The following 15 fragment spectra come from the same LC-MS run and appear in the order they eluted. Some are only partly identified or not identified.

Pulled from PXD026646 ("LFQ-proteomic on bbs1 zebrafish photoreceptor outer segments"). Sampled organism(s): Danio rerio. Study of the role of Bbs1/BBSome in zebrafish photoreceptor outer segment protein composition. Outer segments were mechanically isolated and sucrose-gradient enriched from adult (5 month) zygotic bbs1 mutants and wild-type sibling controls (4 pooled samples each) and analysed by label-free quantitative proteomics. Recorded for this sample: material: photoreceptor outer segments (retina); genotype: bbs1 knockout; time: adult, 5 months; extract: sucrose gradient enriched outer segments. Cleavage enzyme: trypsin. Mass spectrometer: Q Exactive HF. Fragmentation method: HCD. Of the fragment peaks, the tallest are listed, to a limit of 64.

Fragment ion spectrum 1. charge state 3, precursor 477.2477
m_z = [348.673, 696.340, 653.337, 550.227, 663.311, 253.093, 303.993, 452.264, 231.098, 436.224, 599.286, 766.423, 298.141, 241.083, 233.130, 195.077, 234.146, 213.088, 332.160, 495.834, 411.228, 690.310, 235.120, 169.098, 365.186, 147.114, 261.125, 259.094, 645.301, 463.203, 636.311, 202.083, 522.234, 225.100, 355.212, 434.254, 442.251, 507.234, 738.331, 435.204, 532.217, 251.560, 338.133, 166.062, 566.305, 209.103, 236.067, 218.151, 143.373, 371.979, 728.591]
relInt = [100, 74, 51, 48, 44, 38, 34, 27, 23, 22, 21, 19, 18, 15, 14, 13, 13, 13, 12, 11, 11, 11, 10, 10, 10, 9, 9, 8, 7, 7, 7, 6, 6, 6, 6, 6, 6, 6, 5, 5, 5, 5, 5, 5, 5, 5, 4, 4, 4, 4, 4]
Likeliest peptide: DHPAEIISNPHAK via the M+1 peak
ID confidence: 0.99
Elemental formula: C62H97N19O20
Intensity explained: 41%
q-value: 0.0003
Species: Danio rerio
Residues whose order the peaks leave open: D1-H2, P3-E5
Matched peaks: 147.114 = y1 | 218.151 = y2 | 225.100 = a2 | 253.093 = b2 | 298.141 = int(PAE) | 332.160 = b6²⁺ | 355.212 = y3 | 411.228 = int(PAEI) | 434.254 = y4-H2O | 452.264 = y4 | 522.234 = a5 | 532.217 = b5-H2O | 550.227 = b5 | 566.305 = y5 | 636.311 = y6-NH3 | 645.301 = b6-H2O | 653.337 = y6 | 663.311 = b6 | 766.423 = y7

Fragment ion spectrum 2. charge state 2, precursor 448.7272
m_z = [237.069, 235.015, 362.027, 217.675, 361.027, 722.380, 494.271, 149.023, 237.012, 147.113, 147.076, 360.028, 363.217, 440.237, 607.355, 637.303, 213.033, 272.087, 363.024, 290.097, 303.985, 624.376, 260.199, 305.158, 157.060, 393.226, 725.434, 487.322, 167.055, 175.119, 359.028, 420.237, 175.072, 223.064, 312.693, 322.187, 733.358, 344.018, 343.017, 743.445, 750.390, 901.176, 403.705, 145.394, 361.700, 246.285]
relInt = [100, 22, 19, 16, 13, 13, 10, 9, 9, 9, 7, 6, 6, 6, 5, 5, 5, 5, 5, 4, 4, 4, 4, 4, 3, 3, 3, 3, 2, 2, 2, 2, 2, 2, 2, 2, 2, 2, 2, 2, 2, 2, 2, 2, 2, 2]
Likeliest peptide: SSDLTAFR
ID confidence: 0.99
Elemental formula: C38H61N11O14
Intensity explained: 18%
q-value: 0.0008
Species: Danio rerio
Residues whose order the peaks leave open: none
Matched peaks: 147.076 = a2 | 157.060 = b2-H2O | 175.072 = b2 | 175.119 = y1 | 272.087 = b3-H2O | 290.097 = b3 | 305.158 = y2-NH3 | 322.187 = y2 | 393.226 = y3 | 494.271 = y4 | 607.355 = y5 | 722.380 = y6

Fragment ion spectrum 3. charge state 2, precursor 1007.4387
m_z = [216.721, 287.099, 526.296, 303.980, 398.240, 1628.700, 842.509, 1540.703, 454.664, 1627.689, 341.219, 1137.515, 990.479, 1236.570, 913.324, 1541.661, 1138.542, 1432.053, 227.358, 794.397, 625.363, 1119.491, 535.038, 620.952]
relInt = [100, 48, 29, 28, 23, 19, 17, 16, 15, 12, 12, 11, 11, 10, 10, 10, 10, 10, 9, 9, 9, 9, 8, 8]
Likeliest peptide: GNDVSSGC(+57.02)VM(+15.99)SDYVGAGPPK via the M+1 peak
ID confidence: 0.99
Elemental formula: C82H129N23O32S2
Intensity explained: 45%
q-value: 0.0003
Species: Danio rerio
Residues whose order the peaks leave open: G1-D3, S6-C8, S11-Y13, G15-A16, P18-K20
Matched peaks: 287.099 = b3 | 341.219 = y3 | 398.240 = y4 | 526.296 = y6 | 625.363 = y7 | 990.479 = y10 | 1137.515 = y11 | 1236.570 = y12 | 1540.703 = y15 | 1627.689 = y16 | 1628.700 = y16 isotope

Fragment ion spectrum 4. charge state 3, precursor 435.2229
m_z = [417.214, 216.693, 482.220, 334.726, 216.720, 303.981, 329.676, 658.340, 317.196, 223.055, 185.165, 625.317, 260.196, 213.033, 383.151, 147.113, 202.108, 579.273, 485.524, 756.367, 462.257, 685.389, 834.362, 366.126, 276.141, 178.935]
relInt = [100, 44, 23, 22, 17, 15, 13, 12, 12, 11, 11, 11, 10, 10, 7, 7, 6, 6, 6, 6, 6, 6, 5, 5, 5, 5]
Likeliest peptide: MHNVPVYSDIK via the M+1 peak
ID confidence: 0.99
Elemental formula: C58H91N15O17S
Intensity explained: 20%
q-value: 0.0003
Species: Danio rerio
Residues whose order the peaks leave open: M1-N3, S8-D9
Matched peaks: 147.113 = y1 | 260.196 = y2 | 366.126 = b3-NH3 | 383.151 = b3 | 462.257 = y4 | 482.220 = b4 | 579.273 = b5 | 625.317 = y5

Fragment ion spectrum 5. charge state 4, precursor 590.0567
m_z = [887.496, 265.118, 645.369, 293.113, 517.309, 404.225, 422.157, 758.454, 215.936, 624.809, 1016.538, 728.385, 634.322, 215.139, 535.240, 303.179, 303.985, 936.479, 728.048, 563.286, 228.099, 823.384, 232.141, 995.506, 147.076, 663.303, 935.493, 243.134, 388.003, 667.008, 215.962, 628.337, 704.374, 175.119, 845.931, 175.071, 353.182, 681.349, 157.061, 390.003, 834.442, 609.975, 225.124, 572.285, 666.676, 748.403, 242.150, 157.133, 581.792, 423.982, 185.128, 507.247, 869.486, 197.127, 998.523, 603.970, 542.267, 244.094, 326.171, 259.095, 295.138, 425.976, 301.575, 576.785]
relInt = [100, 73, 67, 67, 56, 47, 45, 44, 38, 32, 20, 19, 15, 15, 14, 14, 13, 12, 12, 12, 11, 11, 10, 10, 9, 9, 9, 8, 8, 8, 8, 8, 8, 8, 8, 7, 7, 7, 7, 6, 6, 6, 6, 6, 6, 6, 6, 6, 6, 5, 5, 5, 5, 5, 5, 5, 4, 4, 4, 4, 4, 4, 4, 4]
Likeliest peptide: SSALVAHTEVLPSQLGSHETHR via the M+1 peak
ID confidence: 0.99
Elemental formula: C100H162N32O34
Intensity explained: 19%
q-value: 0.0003
Species: Danio rerio
Residues whose order the peaks leave open: V5-A6, T8-V10, P12-Q14, G16-H18, E19-H21
Matched peaks: 147.076 = a2 | 157.061 = b2-H2O | 175.071 = b2 | 175.119 = y1 | 228.099 = b3-H2O | 542.267 = y4 | 609.975 = y16³⁺ | 624.809 = y11²⁺ | 666.676 = y18³⁺ | 667.008 = y18³⁺ isotope | 681.349 = y12²⁺ | 704.374 = y19³⁺ | 728.048 = b21³⁺ | 728.385 = b21³⁺ isotope | 823.384 = y7 | 845.931 = y15²⁺ | 936.479 = y8 | 995.506 = b10

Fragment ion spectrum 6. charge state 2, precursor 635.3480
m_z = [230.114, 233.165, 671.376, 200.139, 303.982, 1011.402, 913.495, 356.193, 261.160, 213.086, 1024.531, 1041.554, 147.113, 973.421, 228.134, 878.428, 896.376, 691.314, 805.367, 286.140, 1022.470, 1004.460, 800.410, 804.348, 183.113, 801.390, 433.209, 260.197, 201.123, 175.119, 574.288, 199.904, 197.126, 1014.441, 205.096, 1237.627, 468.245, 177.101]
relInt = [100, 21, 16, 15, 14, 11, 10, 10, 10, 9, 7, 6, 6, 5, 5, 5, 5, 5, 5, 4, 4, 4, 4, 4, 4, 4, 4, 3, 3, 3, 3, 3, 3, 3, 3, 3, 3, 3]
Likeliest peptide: NLQLEPQLEGK via the M+1 peak
ID confidence: 0.99
Elemental formula: C55H93N15O19
Intensity explained: 25%
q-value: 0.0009
Species: Danio rerio
Residues whose order the peaks leave open: N1-L2, P6-G10
Matched peaks: 147.113 = y1 | 200.139 = a2 | 228.134 = b2 | 356.193 = b3 | 468.245 = int(QLEP) | 671.376 = y6 | 800.410 = y7 | 913.495 = y8 | 1024.531 = y9-NH3 | 1041.554 = y9

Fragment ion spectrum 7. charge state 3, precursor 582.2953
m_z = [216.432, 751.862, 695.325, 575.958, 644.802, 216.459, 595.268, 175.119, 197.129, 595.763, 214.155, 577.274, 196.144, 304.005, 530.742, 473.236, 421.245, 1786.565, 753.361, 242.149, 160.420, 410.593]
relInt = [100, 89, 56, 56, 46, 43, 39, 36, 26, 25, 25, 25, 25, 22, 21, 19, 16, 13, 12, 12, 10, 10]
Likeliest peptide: QILTVEDRPDWTDR via the M+1 peak
ID confidence: 0.99
Elemental formula: C75H118N22O26
Intensity explained: 58%
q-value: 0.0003
Species: Danio rerio
Residues whose order the peaks leave open: Q1-I2, R8-D10, W11-D13
Matched peaks: 175.119 = y1 | 214.155 = a2 | 242.149 = b2 | 473.236 = y7²⁺ | 530.742 = y8²⁺ | 575.958 = parent-H2O³⁺ | 577.274 = y4 | 595.268 = y9²⁺ | 644.802 = y10²⁺ | 695.325 = y11²⁺ | 751.862 = y12²⁺

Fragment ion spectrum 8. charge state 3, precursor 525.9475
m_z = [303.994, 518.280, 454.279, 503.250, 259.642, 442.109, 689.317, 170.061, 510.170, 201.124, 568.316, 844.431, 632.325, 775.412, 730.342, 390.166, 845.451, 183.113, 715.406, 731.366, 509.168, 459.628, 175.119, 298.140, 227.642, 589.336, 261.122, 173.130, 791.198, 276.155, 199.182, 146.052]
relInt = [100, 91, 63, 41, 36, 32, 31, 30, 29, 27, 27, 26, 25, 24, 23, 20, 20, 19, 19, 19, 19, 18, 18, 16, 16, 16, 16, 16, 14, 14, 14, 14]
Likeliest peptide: LPYEIVEVNPVM(+15.99)R via the M+1 peak
ID confidence: 0.99
Elemental formula: C71H115N17O21S
Intensity explained: 45%
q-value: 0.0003
Species: Danio rerio
Residues whose order the peaks leave open: P2-E4, I5-V6, P10-M12
Matched peaks: 175.119 = y1 | 227.642 = y4-CH4SO²⁺ | 259.642 = y4²⁺ | 390.166 = int(PYE) | 454.279 = y4-CH4SO | 503.250 = b4 | 518.280 = y4 | 568.316 = y5-CH4SO | 632.325 = y5 | 715.406 = b6 | 731.366 = y12²⁺ | 844.431 = b7

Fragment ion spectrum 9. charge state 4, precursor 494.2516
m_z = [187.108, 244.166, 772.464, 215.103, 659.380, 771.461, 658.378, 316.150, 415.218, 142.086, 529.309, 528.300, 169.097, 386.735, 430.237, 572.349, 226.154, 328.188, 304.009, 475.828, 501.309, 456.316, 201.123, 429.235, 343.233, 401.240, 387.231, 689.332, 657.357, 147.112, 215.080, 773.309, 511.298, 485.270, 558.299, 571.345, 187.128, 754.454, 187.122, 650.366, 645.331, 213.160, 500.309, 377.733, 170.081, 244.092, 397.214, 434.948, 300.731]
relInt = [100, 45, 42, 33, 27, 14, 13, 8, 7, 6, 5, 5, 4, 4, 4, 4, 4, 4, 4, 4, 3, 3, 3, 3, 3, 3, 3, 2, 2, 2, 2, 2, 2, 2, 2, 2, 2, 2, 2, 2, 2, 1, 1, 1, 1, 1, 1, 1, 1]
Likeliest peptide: unidentified

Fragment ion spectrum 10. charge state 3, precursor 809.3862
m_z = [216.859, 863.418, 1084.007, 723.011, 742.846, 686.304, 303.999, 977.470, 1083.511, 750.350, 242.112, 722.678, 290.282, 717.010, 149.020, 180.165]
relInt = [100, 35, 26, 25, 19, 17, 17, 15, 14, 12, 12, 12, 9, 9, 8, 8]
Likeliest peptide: ASTPDEVLQLWDQHGGTGSEAAR via the M+1 peak
ID confidence: 0.60
Alternative assignments: other, 0.40
Matched peaks: 242.112 = b3-H2O | 686.304 = y13²⁺ | 722.678 = y20³⁺ | 723.011 = y20³⁺ isotope | 742.846 = y14²⁺ | 863.418 = y16²⁺ | 977.470 = y18²⁺ | 1083.511 = y20²⁺ | 1084.007 = y20²⁺ isotope

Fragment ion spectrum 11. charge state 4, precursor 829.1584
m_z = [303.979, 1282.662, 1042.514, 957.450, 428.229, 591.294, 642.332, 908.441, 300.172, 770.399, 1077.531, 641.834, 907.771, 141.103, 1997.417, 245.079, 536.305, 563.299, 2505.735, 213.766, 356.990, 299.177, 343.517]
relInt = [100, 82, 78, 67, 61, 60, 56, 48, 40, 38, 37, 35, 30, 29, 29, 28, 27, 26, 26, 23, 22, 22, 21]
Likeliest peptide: LWQYPINNEAGLDEEASVPFHEHVFLEK via the M+2 peak
ID confidence: 0.90
Elemental formula: C153H219N37O46
Intensity explained: 53%
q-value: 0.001
Species: Danio rerio
Residues whose order the peaks leave open: L1-W2, P5-E9, A10-E15, A16-V18, P19-V24, F25-K28
Matched peaks: 245.079 = int(DE) | 300.172 = b2 | 428.229 = b3 | 536.305 = y4 | 563.299 = a4 | 591.294 = b4 | 641.834 = y10²⁺ | 642.332 = y10²⁺ isotope | 770.399 = y13²⁺ | 907.771 = y24³⁺ | 1077.531 = y19²⁺ | 1282.662 = y10

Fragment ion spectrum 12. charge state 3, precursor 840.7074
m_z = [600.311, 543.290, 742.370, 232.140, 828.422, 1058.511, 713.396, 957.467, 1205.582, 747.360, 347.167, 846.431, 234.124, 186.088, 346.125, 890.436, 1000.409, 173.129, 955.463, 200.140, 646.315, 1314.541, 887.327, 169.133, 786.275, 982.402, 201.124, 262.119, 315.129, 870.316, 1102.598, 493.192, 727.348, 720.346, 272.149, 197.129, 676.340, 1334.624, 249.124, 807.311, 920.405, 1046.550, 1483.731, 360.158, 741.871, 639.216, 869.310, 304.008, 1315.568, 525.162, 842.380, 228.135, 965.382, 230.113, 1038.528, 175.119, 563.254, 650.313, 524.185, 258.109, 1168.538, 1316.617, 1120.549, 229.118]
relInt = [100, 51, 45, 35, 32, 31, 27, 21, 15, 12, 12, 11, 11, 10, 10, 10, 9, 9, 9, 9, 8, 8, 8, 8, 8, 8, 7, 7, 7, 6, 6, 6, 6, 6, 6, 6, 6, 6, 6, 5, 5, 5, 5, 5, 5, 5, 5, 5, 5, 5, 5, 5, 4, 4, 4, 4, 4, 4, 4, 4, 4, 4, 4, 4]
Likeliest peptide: NFDM(+15.99)DFTLGQEFTEDLGPVDGR via the M+1 peak
ID confidence: 0.99
Elemental formula: C109H159N27O40S
Intensity explained: 70%
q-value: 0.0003
Species: Danio rerio
Residues whose order the peaks leave open: N1-F2, D3-M4, G9-Q10, P18-V19
Matched peaks: 169.133 = int(PV-CO) | 175.119 = y1 | 186.088 = int(GQ) | 197.129 = int(PV) | 201.124 = int(DL-CO) | 229.118 = int(DL) | 230.113 = int(QE-CO) | 232.140 = y2 | 234.124 = a2 | 249.124 = int(FT) | 258.109 = int(QE) | 262.119 = b2 | 272.149 = y5²⁺ | 315.129 = int(GQE) | 346.125 = int(TED) | 347.167 = y3 | 493.192 = int(FTED) | 524.185 = b4 | 525.162 = int(FDM(+15.99)D) | 543.290 = y5 | 600.311 = y6 | 639.216 = b5 | 713.396 = y7 | 786.275 = b6 | 828.422 = y8 | 869.310 = b7-H2O | 870.316 = b7-H2O isotope | 887.327 = b7 | 957.467 = y9 | 982.402 = b8-H2O | 1000.409 = b8 | 1058.511 = y10 | 1205.582 = y11 | 1314.541 = b11 | 1316.617 = y12-H2O | 1334.624 = y12

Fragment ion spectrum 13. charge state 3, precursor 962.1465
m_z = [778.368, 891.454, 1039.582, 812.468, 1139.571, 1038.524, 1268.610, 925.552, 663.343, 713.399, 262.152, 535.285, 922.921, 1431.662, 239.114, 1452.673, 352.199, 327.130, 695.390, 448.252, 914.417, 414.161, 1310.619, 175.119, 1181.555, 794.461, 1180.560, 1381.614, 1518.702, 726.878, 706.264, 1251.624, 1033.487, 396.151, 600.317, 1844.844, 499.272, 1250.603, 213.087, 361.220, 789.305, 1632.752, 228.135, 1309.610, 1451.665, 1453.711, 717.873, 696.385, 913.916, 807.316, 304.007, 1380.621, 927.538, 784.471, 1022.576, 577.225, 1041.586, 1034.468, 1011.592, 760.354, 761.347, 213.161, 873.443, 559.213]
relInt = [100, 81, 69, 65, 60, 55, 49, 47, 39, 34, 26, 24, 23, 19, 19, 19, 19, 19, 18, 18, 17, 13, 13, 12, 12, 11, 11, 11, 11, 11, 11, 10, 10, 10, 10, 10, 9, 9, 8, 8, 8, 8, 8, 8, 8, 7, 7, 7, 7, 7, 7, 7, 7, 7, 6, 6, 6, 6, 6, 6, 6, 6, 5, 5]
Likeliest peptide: THLFTLVLNPDNSYETFIDQSSVSR via the M+1 peak
ID confidence: 0.99
Elemental formula: C128H195N33O43
Intensity explained: 76%
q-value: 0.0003
Species: Danio rerio
Residues whose order the peaks leave open: T1-H2, P10-D11
Matched peaks: 175.119 = y1 | 213.087 = int(PD) | 213.161 = int(LV) | 228.135 = int(LN) | 239.114 = b2 | 262.152 = y2 | 327.130 = int(NPD) | 352.199 = b3 | 361.220 = y3 | 414.161 = int(PDNS) | 448.252 = y4 | 499.272 = b4 | 535.285 = y5 | 577.225 = int(PDNSY) | 600.317 = b5 | 663.343 = y6 | 695.390 = b6-H2O | 713.399 = b6 | 717.873 = b13-H2O²⁺ | 726.878 = b13²⁺ | 760.354 = y7-H2O | 761.347 = y7-NH3 | 778.368 = y7 | 784.471 = a7 | 794.461 = b7-H2O | 812.468 = b7 | 873.443 = y8-H2O | 891.454 = y8 | 913.916 = y16-H2O²⁺ | 914.417 = y16-H2O²⁺ isotope | 922.921 = y16²⁺ | 925.552 = b8 | 1022.576 = b9-NH3 | 1038.524 = y9 | 1139.571 = y10 | 1250.603 = y11-H2O | 1268.610 = y11 | 1518.702 = y13 | 1632.752 = y14 | 1844.844 = y16

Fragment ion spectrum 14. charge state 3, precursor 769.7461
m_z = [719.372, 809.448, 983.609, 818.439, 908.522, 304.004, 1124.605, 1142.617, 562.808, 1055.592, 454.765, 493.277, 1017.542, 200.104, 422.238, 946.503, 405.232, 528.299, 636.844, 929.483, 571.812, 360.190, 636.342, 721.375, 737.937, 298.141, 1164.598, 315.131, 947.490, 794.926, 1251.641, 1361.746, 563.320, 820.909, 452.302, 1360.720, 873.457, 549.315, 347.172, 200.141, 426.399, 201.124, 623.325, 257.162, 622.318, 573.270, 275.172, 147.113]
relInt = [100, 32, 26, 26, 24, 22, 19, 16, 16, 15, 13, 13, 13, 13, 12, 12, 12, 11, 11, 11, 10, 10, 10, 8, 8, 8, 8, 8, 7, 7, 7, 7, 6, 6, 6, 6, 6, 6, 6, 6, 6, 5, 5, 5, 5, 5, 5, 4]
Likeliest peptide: VRPVVEEVFSFAQVPEAFQK via the M+1 peak
ID confidence: 0.99
Elemental formula: C108H164N26O30
Intensity explained: 78%
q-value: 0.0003
Species: Danio rerio
Residues whose order the peaks leave open: V1-V4, V5-E7
Matched peaks: 147.113 = y1 | 200.104 = int(AQ) | 257.162 = y2-H2O | 275.172 = y2 | 298.141 = int(PEA) | 347.172 = int(FAQ) | 360.190 = y6²⁺ | 405.232 = b7²⁺ | 422.238 = y3 | 452.302 = b4 | 454.765 = b8²⁺ | 493.277 = y4 | 528.299 = b9²⁺ | 562.808 = b10-H2O²⁺ | 571.812 = b10²⁺ | 573.270 = int(PEAFQ) | 622.318 = y5 | 623.325 = y5 isotope | 636.342 = b11-H2O²⁺ | 636.844 = b11-NH3²⁺ | 719.372 = y6 | 809.448 = b7 | 818.439 = y7 | 908.522 = b8 | 929.483 = y8-NH3 | 946.503 = y8 | 1017.542 = y9 | 1055.592 = b9 | 1124.605 = b10-H2O | 1142.617 = b10 | 1164.598 = y10 | 1251.641 = y11 | 1360.720 = b12

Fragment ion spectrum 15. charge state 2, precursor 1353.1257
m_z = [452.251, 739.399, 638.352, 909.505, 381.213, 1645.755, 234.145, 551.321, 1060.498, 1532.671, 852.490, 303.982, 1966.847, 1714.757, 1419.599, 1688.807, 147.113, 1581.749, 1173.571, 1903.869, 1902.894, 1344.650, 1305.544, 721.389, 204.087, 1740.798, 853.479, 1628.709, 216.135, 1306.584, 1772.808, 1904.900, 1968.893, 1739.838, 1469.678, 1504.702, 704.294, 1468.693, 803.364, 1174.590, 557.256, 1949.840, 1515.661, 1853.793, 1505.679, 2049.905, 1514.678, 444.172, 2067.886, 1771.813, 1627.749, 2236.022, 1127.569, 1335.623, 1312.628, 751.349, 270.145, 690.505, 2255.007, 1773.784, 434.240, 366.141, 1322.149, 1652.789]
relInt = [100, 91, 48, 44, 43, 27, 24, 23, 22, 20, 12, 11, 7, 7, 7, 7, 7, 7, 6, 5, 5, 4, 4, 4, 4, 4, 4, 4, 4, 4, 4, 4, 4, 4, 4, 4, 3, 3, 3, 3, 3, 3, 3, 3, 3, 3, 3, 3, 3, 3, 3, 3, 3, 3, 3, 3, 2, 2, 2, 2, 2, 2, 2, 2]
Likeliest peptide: ADQELM(+15.99)VYSHDNIIC(+47.98)GITSVAFSK
ID confidence: 0.90
Elemental formula: C115H181N29O42S2
Intensity explained: 80%
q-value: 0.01
Residues whose order the peaks leave open: A1-E4, H10-D11
Matched peaks: 147.113 = y1 | 216.135 = y2-H2O | 234.145 = y2 | 381.213 = y3 | 434.240 = y4-H2O | 444.172 = b4 | 452.251 = y4 | 551.321 = y5 | 557.256 = b5 | 638.352 = y6 | 704.294 = b6 | 721.389 = y7-H2O | 739.399 = y7 | 803.364 = b7 | 852.490 = y8 | 909.505 = y9 | 1060.498 = y10 | 1305.544 = b11 | 1419.599 = b12 | 1532.671 = b13 | 1581.749 = b14-CH4SO | 1627.749 = b14-H2O | 1645.755 = b14 | 1652.789 = y15 | 1739.838 = y16 | 1902.894 = y17 | 1949.840 = b17-NH3 | 1966.847 = b17 | 2049.905 = b18-H2O | 2067.886 = b18